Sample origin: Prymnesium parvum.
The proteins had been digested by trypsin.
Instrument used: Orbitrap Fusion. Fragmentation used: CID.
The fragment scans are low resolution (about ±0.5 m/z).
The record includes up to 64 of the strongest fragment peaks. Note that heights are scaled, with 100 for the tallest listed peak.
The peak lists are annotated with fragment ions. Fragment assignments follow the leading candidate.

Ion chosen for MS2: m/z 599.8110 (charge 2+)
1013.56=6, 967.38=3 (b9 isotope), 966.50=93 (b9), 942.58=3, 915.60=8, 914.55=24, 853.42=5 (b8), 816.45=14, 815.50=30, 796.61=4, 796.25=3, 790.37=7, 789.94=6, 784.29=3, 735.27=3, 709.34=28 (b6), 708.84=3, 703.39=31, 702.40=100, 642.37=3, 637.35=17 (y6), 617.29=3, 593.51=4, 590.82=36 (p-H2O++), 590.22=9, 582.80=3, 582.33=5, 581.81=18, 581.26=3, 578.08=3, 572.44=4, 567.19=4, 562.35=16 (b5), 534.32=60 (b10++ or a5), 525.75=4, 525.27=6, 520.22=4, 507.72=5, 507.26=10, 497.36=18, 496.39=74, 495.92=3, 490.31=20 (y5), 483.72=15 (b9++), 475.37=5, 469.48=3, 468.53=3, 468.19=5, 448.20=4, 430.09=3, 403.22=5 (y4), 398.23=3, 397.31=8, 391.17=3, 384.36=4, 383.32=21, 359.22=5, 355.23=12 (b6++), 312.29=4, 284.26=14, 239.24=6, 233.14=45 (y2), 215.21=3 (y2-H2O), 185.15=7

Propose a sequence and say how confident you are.
1. HNNPVFSGITL | high

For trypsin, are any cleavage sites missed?
None were missed.